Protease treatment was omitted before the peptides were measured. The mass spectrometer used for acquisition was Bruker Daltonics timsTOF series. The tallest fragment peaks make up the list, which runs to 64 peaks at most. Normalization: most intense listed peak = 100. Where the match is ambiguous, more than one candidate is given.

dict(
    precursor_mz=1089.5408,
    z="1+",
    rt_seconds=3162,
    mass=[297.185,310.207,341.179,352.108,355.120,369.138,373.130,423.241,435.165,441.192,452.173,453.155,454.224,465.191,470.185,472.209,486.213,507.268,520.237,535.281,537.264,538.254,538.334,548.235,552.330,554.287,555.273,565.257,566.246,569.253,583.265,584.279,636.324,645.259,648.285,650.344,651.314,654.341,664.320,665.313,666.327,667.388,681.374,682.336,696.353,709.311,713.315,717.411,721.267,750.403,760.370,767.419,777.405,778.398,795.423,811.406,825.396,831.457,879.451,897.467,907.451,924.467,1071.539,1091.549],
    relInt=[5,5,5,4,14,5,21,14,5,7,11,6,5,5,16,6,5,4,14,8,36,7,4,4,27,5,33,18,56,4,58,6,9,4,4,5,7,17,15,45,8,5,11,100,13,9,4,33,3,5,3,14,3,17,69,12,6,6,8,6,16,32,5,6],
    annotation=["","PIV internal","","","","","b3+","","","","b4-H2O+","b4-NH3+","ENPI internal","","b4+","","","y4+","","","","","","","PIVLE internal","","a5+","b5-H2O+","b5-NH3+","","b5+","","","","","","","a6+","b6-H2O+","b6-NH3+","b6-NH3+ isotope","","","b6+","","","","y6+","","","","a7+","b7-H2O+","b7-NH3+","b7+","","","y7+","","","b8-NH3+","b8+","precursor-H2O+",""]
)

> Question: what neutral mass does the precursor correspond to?
First m/z − 1.00728, then × 1: 1088.534 Da.

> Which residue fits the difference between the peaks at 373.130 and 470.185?
The interval measures 97.055 and matches proline (P), residue mass 97.053.

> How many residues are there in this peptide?
A total of 9 residues.

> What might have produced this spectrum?
EENPIVLEF
Confidence in the match: near certain